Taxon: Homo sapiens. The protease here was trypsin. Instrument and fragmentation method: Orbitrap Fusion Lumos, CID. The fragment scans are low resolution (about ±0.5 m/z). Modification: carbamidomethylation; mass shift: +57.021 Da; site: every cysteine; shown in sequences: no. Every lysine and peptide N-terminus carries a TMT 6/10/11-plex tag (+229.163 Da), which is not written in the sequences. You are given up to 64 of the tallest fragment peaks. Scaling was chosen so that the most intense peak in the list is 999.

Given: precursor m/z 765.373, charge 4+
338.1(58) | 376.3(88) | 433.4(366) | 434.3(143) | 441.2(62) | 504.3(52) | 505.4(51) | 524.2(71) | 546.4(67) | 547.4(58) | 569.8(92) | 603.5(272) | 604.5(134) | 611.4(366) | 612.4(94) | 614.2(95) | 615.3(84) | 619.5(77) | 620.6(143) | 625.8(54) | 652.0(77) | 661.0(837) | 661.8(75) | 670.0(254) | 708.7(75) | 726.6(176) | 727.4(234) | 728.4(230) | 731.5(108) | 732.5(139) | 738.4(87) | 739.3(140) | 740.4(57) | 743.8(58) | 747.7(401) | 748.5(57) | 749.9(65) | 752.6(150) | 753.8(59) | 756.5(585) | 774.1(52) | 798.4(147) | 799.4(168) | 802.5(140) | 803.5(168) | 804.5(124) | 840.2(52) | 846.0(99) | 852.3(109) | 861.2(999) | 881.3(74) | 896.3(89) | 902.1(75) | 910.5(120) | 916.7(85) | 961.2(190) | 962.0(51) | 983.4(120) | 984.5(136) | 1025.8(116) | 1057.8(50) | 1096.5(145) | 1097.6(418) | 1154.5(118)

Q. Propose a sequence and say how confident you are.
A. GAFNFDQETVINPETGEQIQSWYR [99%]

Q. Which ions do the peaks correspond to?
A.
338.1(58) [y2] | 376.3(88) [n/a] | 433.4(366) [n/a] | 434.3(143) [n/a] | 441.2(62) [n/a] | 504.3(52) [n/a] | 505.4(51) [n/a] | 524.2(71) [y3] | 546.4(67) [n/a] | 547.4(58) [n/a] | 569.8(92) [n/a] | 603.5(272) [n/a] | 604.5(134) [n/a] | 611.4(366) [y4] | 612.4(94) [y4 13C] | 614.2(95) [n/a] | 615.3(84) [n/a] | 619.5(77) [b4] | 620.6(143) [n/a] | 625.8(54) [n/a] | 652.0(77) [n/a] | 661.0(837) [n/a] | 661.8(75) [n/a] | 670.0(254) [n/a] | 708.7(75) [n/a] | 726.6(176) [n/a] | 727.4(234) [n/a] | 728.4(230) [n/a] | 731.5(108) [n/a] | 732.5(139) [n/a] | 738.4(87) [a5 or y12-H2O^2] | 739.3(140) [y5] | 740.4(57) [y5 13C] | 743.8(58) [n/a] | 747.7(401) [y12^2] | 748.5(57) [n/a] | 749.9(65) [n/a] | 752.6(150) [n/a] | 753.8(59) [n/a] | 756.5(585) [n/a] | 774.1(52) [n/a] | 798.4(147) [n/a] | 799.4(168) [n/a] | 802.5(140) [n/a] | 803.5(168) [n/a] | 804.5(124) [n/a] | 840.2(52) [n/a] | 846.0(99) [n/a] | 852.3(109) [y6] | 861.2(999) [y14^2] | 881.3(74) [b6] | 896.3(89) [b14^2] | 902.1(75) [n/a] | 910.5(120) [y15^2] | 916.7(85) [n/a] | 961.2(190) [y16^2] | 962.0(51) [n/a] | 983.4(120) [n/a] | 984.5(136) [n/a] | 1025.8(116) [y17^2] | 1057.8(50) [n/a] | 1096.5(145) [n/a] | 1097.6(418) [n/a] | 1154.5(118) [n/a]

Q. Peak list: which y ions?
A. y2, y3, y4, y5, y6, y12, y14, y15, y16 and y17.

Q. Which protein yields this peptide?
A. Dipeptidyl peptidase 3 (DPP3, Q9NY33), residues 467 to 490.